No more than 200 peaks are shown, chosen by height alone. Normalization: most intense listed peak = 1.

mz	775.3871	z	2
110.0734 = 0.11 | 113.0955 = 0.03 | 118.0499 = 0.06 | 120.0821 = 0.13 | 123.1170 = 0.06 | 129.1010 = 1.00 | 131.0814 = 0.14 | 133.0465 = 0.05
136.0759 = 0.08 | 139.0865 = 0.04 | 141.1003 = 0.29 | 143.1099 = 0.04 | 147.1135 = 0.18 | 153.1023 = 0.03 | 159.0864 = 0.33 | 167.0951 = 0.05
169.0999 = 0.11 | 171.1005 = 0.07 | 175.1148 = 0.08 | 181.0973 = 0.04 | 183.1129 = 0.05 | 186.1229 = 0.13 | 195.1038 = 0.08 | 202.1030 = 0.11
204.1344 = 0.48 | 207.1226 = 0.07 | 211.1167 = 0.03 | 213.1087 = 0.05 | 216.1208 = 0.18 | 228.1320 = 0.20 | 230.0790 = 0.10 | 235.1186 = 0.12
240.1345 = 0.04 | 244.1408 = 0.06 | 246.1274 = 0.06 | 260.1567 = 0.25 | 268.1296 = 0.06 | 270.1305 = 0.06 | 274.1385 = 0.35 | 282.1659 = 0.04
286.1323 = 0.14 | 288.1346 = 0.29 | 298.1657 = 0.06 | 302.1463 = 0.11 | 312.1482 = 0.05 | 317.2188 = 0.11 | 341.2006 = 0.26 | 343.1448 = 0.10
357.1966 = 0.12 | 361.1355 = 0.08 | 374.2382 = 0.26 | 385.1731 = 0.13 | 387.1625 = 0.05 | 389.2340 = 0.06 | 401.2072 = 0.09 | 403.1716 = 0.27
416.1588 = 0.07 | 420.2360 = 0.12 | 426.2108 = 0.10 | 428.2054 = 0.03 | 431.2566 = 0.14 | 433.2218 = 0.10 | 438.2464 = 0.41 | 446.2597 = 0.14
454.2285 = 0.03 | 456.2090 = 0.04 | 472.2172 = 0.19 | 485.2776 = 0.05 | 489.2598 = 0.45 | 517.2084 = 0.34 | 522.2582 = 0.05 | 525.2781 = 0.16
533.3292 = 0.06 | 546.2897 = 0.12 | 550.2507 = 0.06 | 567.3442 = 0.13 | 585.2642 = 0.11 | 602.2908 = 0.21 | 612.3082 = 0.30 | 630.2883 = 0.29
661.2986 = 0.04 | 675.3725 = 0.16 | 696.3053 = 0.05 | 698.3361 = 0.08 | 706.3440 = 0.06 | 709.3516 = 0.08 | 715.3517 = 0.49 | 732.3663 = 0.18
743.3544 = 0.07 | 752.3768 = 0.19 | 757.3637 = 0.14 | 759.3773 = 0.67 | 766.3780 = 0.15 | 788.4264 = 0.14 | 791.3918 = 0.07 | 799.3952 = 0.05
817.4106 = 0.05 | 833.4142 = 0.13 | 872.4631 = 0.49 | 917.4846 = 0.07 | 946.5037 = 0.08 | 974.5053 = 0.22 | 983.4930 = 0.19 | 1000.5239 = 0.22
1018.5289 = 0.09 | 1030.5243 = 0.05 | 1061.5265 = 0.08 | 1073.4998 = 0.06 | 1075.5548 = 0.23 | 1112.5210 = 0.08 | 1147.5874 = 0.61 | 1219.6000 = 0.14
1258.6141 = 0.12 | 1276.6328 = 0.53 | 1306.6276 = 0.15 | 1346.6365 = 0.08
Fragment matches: 129.1010 y1-H2O | 759.3773 y7 | 1147.5874 y10 | 1276.6328 y11 | 872.4631 y8 | 204.1344 y2 | 438.2464 y4 | 274.1385 b2 | 612.3082 y6 | 1000.5239 y9 | 983.4930 y9-NH3 | 147.1135 y1 | 525.2781 y5 | 766.3780 prec-H2O++ | 120.0821 immonium F | 385.1731 b3-H2O | 186.1229 y2-H2O | 1258.6141 y11-H2O | 420.2360 y4-H2O | 110.0734 immonium H | 1112.5210 b9 | 1346.6365 b11 | 791.3918 b6 | 550.2507 b4 | 522.2582 a4
Proposed peptide: SK(cm)EFQLFSSPHGK - leaning
Neutral mass: 1548.760 Da

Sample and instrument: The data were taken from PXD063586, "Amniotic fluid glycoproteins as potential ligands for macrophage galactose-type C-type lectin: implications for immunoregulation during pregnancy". The sample originates from Homo sapiens. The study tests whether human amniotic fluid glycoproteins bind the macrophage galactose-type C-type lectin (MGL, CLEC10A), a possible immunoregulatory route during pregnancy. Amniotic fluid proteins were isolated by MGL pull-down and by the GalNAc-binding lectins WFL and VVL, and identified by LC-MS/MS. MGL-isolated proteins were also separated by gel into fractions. Lectin (MGL, WFL, VVL) pull-down from amniotic fluid; TCEP reduction, MMTS alkylation, trypsin digestion; Evosep One with PepSep C18 column (44 or 88 min gradient); Orbitrap Exploris 480, positive mode, DDA top 40, HCD. Experimental condition: material: amniotic fluid. Cleavage enzyme: trypsin. Mass spectrometer used: Orbitrap Exploris 480.